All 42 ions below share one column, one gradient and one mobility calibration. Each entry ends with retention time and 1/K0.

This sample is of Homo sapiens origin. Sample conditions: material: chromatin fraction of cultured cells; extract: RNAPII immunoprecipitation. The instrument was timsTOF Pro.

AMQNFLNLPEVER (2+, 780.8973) RT 33.7 min; 1/K0 = 1.005
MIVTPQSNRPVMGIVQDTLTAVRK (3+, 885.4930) RT 33.1 min; 1/K0 = 1.083
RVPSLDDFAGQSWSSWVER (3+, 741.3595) RT 37.4 min; 1/K0 = 0.851
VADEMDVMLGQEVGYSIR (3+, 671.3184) RT 35.7 min; 1/K0 = 0.884
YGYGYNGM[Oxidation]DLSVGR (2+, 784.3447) RT 21.5 min; 1/K0 = 1.007
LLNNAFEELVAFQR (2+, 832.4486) RT 41.6 min; 1/K0 = 1.067
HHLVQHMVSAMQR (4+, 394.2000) RT 12.4 min; 1/K0 = 0.754
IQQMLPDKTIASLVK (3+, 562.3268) RT 29.7 min; 1/K0 = 0.842
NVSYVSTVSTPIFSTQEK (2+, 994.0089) RT 29.7 min; 1/K0 = 1.147
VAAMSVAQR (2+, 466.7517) RT 11.9 min; 1/K0 = 0.777
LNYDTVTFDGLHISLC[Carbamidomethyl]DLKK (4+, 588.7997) RT 35.1 min; 1/K0 = 0.836
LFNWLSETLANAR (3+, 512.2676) RT 41.7 min; 1/K0 = 0.805
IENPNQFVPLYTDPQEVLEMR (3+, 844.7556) RT 41.8 min; 1/K0 = 0.954
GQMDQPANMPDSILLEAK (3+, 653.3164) RT 32.0 min; 1/K0 = 0.902
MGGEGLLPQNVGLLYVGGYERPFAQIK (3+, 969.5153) RT 40.9 min; 1/K0 = 1.153
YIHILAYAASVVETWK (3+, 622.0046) RT 42.7 min; 1/K0 = 0.884
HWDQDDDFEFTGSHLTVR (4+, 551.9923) RT 25.9 min; 1/K0 = 0.819
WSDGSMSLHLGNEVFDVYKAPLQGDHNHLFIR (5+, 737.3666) RT 34.2 min; 1/K0 = 0.961
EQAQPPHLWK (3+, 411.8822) RT 16.8 min; 1/K0 = 0.781
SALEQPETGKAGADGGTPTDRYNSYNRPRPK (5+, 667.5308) RT 11.9 min; 1/K0 = 0.851
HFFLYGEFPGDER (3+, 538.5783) RT 30.7 min; 1/K0 = 0.755
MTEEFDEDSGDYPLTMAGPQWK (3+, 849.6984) RT 33.9 min; 1/K0 = 0.983
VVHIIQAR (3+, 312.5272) RT 12.0 min; 1/K0 = 0.683
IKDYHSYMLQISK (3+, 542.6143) RT 20.8 min; 1/K0 = 0.769
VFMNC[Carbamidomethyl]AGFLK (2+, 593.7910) RT 28.5 min; 1/K0 = 0.876
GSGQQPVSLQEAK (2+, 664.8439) RT 13.1 min; 1/K0 = 0.917
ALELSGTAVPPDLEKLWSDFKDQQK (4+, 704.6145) RT 41.6 min; 1/K0 = 0.933
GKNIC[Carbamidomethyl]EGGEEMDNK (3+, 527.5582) RT 8.4 min; 1/K0 = 0.743
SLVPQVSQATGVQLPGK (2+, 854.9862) RT 28.5 min; 1/K0 = 1.088
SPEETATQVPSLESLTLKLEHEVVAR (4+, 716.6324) RT 40.3 min; 1/K0 = 0.943
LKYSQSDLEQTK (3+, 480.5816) RT 12.6 min; 1/K0 = 0.755
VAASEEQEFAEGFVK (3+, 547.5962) RT 27.9 min; 1/K0 = 0.805
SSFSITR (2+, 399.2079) RT 15.4 min; 1/K0 = 0.734
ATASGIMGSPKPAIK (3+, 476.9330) RT 15.3 min; 1/K0 = 0.810
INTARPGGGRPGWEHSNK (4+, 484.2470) RT 8.0 min; 1/K0 = 0.794
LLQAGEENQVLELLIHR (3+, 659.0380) RT 39.9 min; 1/K0 = 0.910
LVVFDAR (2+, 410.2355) RT 21.8 min; 1/K0 = 0.776
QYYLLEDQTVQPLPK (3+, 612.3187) RT 30.5 min; 1/K0 = 0.903
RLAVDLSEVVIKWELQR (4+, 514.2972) RT 38.2 min; 1/K0 = 0.794
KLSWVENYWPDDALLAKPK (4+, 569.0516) RT 32.9 min; 1/K0 = 0.803
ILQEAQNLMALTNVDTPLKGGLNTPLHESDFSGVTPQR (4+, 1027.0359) RT 38.2 min; 1/K0 = 1.069
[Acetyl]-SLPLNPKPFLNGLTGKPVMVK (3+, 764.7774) RT 38.7 min; 1/K0 = 0.934